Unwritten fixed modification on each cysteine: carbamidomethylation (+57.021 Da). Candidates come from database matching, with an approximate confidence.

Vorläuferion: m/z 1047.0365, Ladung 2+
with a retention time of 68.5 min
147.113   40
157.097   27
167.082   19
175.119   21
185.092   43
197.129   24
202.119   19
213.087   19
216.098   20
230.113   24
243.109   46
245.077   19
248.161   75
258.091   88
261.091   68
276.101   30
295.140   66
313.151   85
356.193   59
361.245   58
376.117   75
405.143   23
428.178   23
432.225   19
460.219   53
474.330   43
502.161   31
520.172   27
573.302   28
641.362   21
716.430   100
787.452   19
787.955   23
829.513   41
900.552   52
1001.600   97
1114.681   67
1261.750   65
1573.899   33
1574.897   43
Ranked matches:
  GSMEDPSQFLTAINQLLTK (prob. 0.99)
Monoisotopic mass: 2092.0511 Da
Mass error: +3.5 ppm
Bonds covered: 13 of 18
Taxon: Vibrio anguillarum
Order taken from the database: G1-M3, P6-Q8, N14-Q15
Annotated peaks:
* 716.430 = y6+
* 1001.600 = y9+
* 258.091 = b3-H2O+
* 313.151 = int. PSQ
* 248.161 = y2+
* 376.117 = int. MED
* 261.091 = int. ME
* 1114.681 = y10+
* 295.140 = int. PSQ-H2O
* 1261.750 = y11+
* 356.193 = int. INQ
* 361.245 = y3+
* 460.219 = int. PSQF
* 900.552 = y8+
* 243.109 = int. NQ
* 185.092 = int. PS
* 1574.897 = y14+ iso1
* 474.330 = y4+
* 829.513 = y7+
* 147.113 = y1+
* 1573.899 = y14+
* 502.161 = b5-H2O+
* 276.101 = b3+
* 573.302 = int. PSQFL
* 520.172 = b5+
* 157.097 = int. PS-CO
* 428.178 = int. DPSQ
* 787.955 = y14++ iso1
* 405.143 = b4+
* 216.098 = int. SQ
* 787.452 = y14++
* 213.087 = int. DP
* 245.077 = int. ED
* 167.082 = int. PS-H2O

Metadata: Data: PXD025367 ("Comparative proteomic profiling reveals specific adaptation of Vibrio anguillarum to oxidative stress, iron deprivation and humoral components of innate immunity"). The origin of the sample is Vibrio anguillarum. The peptides result from digestion with trypsin. Spectra were acquired by HCD fragmentation; the instrument was Q Exactive.